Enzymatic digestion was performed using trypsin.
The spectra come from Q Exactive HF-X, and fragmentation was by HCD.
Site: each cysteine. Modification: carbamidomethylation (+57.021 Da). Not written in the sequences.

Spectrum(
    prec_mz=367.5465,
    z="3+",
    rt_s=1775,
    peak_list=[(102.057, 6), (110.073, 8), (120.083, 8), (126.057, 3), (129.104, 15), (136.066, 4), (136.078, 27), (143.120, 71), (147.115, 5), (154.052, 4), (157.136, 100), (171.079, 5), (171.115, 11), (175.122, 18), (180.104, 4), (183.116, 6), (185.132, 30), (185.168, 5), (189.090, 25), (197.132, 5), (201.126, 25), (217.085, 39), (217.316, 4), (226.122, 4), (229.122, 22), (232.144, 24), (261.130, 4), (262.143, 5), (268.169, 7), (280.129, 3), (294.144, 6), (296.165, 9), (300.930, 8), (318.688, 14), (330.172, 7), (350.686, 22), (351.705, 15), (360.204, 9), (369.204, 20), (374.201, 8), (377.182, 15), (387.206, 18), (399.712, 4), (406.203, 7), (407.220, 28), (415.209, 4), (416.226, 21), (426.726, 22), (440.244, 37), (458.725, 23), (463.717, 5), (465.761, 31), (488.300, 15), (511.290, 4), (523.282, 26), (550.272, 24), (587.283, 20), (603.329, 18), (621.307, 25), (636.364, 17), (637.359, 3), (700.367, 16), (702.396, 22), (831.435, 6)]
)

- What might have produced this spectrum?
  GLVEVDKQGR
Estimated confidence: almost certain, 99%

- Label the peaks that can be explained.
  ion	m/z
a2	143.120
y8^2	465.761
y7-H2O^2	407.220
y2	232.144
y6	702.396
y7^2	416.226
y5	603.329
y1	175.122
y6^2	351.705
y4	488.300
b2	171.115
y3	360.204
immonium E	102.057

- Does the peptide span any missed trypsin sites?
  Yes, 1; the enzyme did not cut after K7.